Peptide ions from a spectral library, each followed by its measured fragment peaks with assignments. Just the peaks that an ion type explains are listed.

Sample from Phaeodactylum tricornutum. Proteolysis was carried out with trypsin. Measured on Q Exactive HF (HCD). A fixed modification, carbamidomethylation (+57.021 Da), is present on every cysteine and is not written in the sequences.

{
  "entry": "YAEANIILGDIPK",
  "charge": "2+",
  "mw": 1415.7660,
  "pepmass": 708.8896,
  "moz": [129.102, 130.086, 136.076, 147.113, 201.087, 207.112, 211.143, 226.155, 235.107, 244.165, 286.138, 299.171, 357.248, 364.148, 399.222, 529.297, 642.383, 755.468],
  "I": [161, 73, 999, 154, 78, 382, 71, 119, 290, 701, 70, 67, 112, 83, 153, 71, 118, 121],
  "ann": ["y1-H2O", "y1-NH3", "Y immonium", "y1", "int(AE)", "a2", "int(IP)", "y2-H2O", "b2", "y2", "int(LGD)", "int(ANI)", "y3", "b3", "int(ILGD)", "y5", "y6", "y7"]
}
Estimated confidence: 0.99